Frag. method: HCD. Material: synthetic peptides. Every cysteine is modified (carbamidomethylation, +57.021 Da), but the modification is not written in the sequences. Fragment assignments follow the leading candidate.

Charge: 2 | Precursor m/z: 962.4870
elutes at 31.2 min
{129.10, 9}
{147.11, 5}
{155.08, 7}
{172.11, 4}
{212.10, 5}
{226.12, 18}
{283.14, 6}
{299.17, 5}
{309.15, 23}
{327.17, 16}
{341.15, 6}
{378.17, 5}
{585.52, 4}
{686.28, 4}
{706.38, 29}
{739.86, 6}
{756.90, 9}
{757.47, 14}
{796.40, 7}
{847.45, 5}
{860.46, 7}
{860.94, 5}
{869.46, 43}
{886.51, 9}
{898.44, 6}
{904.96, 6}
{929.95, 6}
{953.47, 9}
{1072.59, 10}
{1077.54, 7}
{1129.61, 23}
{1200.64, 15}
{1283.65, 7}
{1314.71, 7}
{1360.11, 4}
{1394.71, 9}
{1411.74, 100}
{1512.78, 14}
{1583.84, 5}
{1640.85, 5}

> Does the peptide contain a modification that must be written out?
Nope.

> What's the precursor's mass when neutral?
1922.959 Da, which is the difference m/z − 1.00728 multiplied by 2.

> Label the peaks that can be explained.
y1 +K 147.11, y7 757.47, y8 +E 886.51, y9 +W 1072.59, y10 +G 1129.61, y11 +A 1200.64, y12 +N 1314.71, y13 +P 1411.74, y13^2+ 706.38, y14 +T 1512.78, y14^2+ 756.90, y15 +A 1583.84, y16 +G 1640.85, y17^2+ +P 869.46, y18^2+ +A 904.96, b4 341.15, y1-H2O 129.10, y13-NH3 1394.71, y17-H2O^2+ 860.46, y17-NH3^2+ 860.94, precursor-H2O^2+ 953.47, internal PG 155.08, internal PN 212.10, internal APG 226.12, internal PNA 283.14, internal PGAT 327.17

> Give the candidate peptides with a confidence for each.
* DAPGATPNAGWEGNVRAIK, firm, 99%